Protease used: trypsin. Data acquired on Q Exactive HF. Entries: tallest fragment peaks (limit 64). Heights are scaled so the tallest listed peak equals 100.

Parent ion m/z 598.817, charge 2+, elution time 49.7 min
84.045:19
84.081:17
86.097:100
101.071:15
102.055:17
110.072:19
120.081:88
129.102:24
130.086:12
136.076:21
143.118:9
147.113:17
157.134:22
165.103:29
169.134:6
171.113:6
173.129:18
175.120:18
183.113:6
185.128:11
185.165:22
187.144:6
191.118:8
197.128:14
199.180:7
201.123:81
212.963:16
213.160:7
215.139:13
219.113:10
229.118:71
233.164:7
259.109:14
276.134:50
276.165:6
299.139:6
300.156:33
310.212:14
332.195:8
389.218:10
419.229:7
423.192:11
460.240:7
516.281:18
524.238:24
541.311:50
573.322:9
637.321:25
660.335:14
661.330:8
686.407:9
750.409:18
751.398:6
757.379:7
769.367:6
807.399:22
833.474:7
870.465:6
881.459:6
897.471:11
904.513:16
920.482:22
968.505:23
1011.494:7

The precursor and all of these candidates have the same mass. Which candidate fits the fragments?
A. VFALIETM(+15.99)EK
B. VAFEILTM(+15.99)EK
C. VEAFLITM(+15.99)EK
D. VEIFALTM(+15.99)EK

C fits best.

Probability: 0.99
Assignments: 86.10 [immonium L/I]; 120.08 [immonium F]; 201.12 [a2]; 229.12 [b2]; 300.16 [b3]; 637.32 [y5]; 129.10 [y1-H2O]; 524.24 [y4]; 968.51 [y8]; 84.05 [immonium E-H2O]; 750.41 [y6]; 84.08 [immonium K-NH3]; 102.06 [immonium E]; 147.11 [y1]; 904.51 [y8-CH4SO]; 197.13 [int(IT-H2O)]; 215.14 [int(IT)]; 130.09 [y1-NH3]; 897.47 [y7]; 423.19 [y3]; 219.11 [int(AF)]; 573.32 [y5-CH4SO]; 686.41 [y6-CH4SO]; 332.20 [int(AFL)]; 191.12 [int(AF-CO)]; 833.47 [y7-CH4SO]; 460.24 [y4-CH4SO]; 187.14 [int(IT-CO)]